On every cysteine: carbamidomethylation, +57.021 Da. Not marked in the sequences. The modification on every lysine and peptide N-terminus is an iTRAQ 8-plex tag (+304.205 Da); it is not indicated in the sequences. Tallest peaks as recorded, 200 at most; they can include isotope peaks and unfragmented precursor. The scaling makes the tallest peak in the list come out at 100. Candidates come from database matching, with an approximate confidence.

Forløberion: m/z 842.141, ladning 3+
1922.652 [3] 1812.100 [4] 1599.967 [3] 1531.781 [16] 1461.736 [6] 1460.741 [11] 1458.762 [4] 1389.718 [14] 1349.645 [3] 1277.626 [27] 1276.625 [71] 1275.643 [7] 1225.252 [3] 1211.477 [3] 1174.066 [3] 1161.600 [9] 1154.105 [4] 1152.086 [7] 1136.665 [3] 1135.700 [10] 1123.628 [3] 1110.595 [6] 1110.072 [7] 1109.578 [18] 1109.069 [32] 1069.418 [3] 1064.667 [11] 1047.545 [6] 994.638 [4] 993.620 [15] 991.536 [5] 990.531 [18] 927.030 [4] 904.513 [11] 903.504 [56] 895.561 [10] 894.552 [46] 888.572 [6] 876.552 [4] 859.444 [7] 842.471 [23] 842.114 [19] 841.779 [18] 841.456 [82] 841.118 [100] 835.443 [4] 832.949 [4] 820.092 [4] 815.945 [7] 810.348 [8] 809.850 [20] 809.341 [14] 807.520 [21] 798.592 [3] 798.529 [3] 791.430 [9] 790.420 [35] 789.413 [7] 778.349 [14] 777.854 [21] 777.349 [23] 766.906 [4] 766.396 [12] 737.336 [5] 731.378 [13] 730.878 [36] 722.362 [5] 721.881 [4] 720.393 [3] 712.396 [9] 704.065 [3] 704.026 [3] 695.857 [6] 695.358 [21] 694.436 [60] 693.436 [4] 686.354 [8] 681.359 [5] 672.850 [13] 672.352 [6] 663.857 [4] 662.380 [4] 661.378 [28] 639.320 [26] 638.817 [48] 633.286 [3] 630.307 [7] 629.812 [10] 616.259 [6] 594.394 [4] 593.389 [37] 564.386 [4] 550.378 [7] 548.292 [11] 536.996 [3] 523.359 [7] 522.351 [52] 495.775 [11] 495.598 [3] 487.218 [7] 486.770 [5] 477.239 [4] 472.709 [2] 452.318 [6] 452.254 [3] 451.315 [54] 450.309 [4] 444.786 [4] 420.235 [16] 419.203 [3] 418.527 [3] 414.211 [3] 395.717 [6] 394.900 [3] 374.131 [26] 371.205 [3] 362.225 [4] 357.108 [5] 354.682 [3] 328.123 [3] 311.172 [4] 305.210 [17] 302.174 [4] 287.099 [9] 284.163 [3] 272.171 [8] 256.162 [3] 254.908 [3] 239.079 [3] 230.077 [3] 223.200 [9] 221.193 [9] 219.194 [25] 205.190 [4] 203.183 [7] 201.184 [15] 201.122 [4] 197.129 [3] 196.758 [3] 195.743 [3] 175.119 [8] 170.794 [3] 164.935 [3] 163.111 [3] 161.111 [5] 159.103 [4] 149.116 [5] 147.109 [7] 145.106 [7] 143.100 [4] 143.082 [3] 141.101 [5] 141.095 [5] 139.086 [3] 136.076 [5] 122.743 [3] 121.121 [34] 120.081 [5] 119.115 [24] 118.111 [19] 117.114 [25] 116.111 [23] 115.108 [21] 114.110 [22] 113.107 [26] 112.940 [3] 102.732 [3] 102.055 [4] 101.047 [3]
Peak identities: 451.315 is y1 +K; 522.351 is y2 +A; 593.389 is y3 +A; 694.436 is y4 +T; 807.520 is y5 +L; 894.552 is y6 +S; 993.620 is y7 +V; 1135.700 is y9 +AA; 420.235 is b1 +D; 548.292 is b2 +Q; 661.378 is b3 +I; 790.420 is b4 +E; 903.504 is b5 +L; 990.531 is b6 +S; 1161.600 is b8 +GN; 1276.625 is b9 +D; 1389.718 is b10 +I; 1460.741 is b11 +A; 1531.781 is b12 +A; 143.082 is int(AA); 201.122 is int(LS); 230.077 is int(ND); 256.162 is int(IAA); 287.099 is int(GND); 374.131 is int(SGND); 102.055 is Imm-E; 305.210 is intact tag; 113.107 is reporter; 114.110 is reporter; 115.108 is reporter; 116.111 is reporter; 117.114 is reporter; 118.111 is reporter; 119.115 is reporter; 121.121 is reporter; 452.318 is y1 M+1; 523.359 is y2 M+1; 594.394 is y3 M+1; 662.380 is b3 M+1; 791.430 is b4 M+1; 895.561 is y6 M+1; 904.513 is b5 M+1; 991.536 is b6 M+1; 1277.626 is b9 M+1; 1461.736 is b11 M+1
Assignment: DQIELSGNDIAAVSLTAAK
Match confidence: 0.99
Modifications: only the fixed ones | Matched intensity: 46% | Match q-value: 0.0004 | Source protein: Large ribosomal subunit protein uL6 alpha-beta domain-containing protein (PHATRDRAFT_19025, B7FUB2) | Species: Phaeodactylum tricornutum

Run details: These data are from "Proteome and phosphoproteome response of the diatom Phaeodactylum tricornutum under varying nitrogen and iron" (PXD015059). Sampled organism(s): Phaeodactylum tricornutum. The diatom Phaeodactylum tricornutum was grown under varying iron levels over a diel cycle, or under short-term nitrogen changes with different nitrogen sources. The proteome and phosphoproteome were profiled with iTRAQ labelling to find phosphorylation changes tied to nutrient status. Experimental condition: material: cells. The peptides result from digestion with trypsin. Which instrument? LTQ Orbitrap Velos.